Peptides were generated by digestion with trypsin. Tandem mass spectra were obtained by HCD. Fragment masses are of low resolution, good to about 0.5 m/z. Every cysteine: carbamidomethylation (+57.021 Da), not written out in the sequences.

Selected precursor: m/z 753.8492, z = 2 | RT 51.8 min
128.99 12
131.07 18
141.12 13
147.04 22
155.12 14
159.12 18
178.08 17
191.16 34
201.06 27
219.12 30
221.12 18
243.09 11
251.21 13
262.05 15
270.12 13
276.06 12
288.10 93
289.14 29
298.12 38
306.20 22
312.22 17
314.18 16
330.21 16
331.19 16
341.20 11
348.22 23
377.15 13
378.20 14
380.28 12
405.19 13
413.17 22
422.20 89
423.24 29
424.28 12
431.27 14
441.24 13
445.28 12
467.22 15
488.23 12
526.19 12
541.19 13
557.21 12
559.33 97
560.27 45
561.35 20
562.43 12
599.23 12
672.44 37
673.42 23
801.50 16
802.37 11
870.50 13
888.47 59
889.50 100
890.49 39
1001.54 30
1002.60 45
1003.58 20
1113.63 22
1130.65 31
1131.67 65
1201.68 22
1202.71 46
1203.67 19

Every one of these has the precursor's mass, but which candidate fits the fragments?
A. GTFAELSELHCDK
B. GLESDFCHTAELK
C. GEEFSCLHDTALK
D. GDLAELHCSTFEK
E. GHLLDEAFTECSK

Answer: A

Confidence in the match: firm, 99%
Interpreted peaks:
y4 559.33
y3 422.20
y7 888.47
y4 isotope 560.27
y5 672.44
y9 1130.65
y8 1001.54
y3 isotope 423.24
y1 147.04
y10 1201.68
b3 306.20
b2 159.12
a2 131.07
y6 801.50
y3-NH3 405.19
b2-H2O 141.12
b4 377.15
b5-H2O 488.23